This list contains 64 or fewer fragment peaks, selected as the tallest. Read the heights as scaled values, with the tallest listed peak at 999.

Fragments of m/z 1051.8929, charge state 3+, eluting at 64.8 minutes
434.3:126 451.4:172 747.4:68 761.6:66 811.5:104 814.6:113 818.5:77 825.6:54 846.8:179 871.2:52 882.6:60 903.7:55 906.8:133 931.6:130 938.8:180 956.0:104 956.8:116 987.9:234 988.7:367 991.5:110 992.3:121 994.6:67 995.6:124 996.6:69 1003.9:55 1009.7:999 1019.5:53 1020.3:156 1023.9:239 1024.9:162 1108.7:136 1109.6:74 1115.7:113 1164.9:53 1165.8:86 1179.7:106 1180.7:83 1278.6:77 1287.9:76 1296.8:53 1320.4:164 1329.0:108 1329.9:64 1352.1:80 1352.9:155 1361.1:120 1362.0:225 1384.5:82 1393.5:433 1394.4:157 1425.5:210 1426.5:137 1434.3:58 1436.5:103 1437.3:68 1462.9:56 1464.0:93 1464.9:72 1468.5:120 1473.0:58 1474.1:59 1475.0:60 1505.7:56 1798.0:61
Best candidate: [iTRAQ8plex]-EM[Oxidation]TEALGPGTIRDLAVAGPEM[Oxidation]QVK[iTRAQ8plex], probability 90%
PTMs: an iTRAQ 8-plex tag on the N-terminus, oxidation on M2, oxidation on M21 and an iTRAQ 8-plex tag on K24
Mass error: -3.2 ppm
Bonds covered: 10 of 23
Residues whose order the peaks leave open: M2-E4, G7-D13, L14-A15, G18-E20, M21-V23
Explained peaks:
434.3	b1
451.4	y1
811.5	b4
825.6	y4
846.8	b13++
882.6	b5
938.8	b15++
987.9	b16++
995.6	b6
996.6	b6 M+1
1023.9	b17++
1108.7	y7
1109.6	y7 M+1
1179.7	y8
1180.7	y8 M+1
1361.1	y23++
1462.9	y11

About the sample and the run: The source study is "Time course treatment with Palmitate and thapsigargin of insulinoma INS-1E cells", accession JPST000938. The sample was sourced from Rattus rattus. Digestion was done with trypsin. Fragmentation was carried out by CID, with LTQ Orbitrap Velos as the instrument. Low-resolution MS/MS; allow 0.5 m/z on fragment masses.